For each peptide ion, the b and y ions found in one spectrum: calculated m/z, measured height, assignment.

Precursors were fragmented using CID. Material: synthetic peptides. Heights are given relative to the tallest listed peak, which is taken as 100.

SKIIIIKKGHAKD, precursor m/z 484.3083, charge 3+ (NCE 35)
216.134|10 <b2>,
262.140|2 <y2>,
328.180|2 <y6++>,
329.218|8 <b3>,
333.177|1 <y3>,
392.227|3 <y7++>,
398.786|3 <b7++>,
442.302|6 <b4>,
448.769|6 <y8++>,
462.834|9 <b8++>,
470.236|7 <y4>,
505.311|9 <y9++>,
527.257|5 <y5>,
555.386|3 <b5>,
559.874|2 <b10++>,
561.853|38 <y10++>,
595.393|6 <b11++>,
618.395|100 <y11++>,
655.352|4 <y6>,
659.440|7 <b12++>,
668.471|4 <b6>,
682.443|1 <y12++>,
783.447|3 <y7>

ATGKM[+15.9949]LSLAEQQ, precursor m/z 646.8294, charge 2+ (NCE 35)
275.135|26 <y2>,
358.208|5 <b4>,
404.178|20 <y3>,
445.244|2 <b9++>,
475.215|67 <y4>,
505.244|10 <b5>,
509.766|16 <b10++>,
532.276|7 <y9++>,
560.787|18 <y10++>,
573.795|63 <b11++>,
588.299|40 <y5>,
611.311|13 <y11++>,
618.328|60 <b6>,
675.331|48 <y6>,
705.360|34 <b7>,
788.415|8 <y7>,
818.444|100 <b8>,
889.481|77 <b9>,
935.450|6 <y8>,
1018.524|60 <b10>,
1120.567|5 <y10>,
1146.582|43 <b11>

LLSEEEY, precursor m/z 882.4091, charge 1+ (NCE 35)
311.124|4 <y2>,
314.207|2 <b3>,
440.166|8 <y3>,
443.250|9 <b4>,
569.209|5 <y4>,
572.293|32 <b5>,
656.241|40 <y5>,
701.335|100 <b6>,
769.325|3 <y6>

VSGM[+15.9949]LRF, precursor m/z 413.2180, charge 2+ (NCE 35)
166.086|11 <y1>,
187.108|31 <b2>,
291.657|2 <y4++>,
320.168|9 <y5++>,
322.187|10 <y2>,
330.679|22 <b6++>,
363.684|15 <y6++>,
391.165|10 <b4>,
435.271|10 <y3>,
504.249|3 <b5>,
582.307|6 <y4>,
639.328|100 <y5>,
660.350|19 <b6>,
726.360|55 <y6>

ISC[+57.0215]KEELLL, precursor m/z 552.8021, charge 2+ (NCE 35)
201.123|4 <b2>,
245.186|15 <y2>,
358.270|3 <y3>,
361.154|2 <b3>,
430.713|27 <b7++>,
452.744|7 <y7++>,
487.313|100 <y4>,
489.249|5 <b4>,
496.260|9 <y8++>,
618.292|3 <b5>,
744.450|6 <y6>,
747.334|11 <b6>,
860.418|58 <b7>,
904.481|13 <y7>,
973.502|23 <b8>,
991.513|4 <y8>

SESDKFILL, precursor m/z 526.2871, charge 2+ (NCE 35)
217.082|26 <b2>,
245.186|42 <y2>,
304.114|3 <b3>,
358.270|3 <y3>,
374.734|3 <y6++>,
404.198|6 <b7++>,
419.141|4 <b4>,
460.740|82 <b8++>,
482.771|1 <y8++>,
505.338|4 <y4>,
547.236|7 <b5>,
633.433|3 <y5>,
694.304|6 <b6>,
748.460|6 <y6>,
807.388|93 <b7>,
835.492|67 <y7>,
920.472|100 <b8>